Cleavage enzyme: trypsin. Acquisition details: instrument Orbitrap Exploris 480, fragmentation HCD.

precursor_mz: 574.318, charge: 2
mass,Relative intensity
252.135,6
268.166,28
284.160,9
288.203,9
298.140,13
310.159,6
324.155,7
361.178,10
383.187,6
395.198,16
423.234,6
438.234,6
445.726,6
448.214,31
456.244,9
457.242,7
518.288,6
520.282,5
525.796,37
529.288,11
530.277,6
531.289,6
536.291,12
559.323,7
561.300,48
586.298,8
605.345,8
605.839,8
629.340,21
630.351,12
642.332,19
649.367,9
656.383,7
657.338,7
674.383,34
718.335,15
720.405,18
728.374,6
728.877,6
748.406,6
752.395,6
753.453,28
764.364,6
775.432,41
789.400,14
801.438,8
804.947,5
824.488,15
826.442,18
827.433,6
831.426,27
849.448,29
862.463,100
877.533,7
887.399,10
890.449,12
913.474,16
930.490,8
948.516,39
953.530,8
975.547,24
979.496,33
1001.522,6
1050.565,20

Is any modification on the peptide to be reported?
Nope.

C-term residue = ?
Arginine, i.e. R.

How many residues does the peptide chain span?
11 amino acid residues.

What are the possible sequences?
* ATISTLLSGER | high, 99%

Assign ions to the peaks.
862.46 y8
561.30 y5
775.43 y7
674.38 y6
448.21 y4
268.17 b3-H2O
975.55 y9
456.24 b5-H2O
Looks chimeric with: AQVEALFVDR, charge 2, m/z 574.31; its peaks: y5 649.37, y6 720.41, y7 849.45, y8 948.52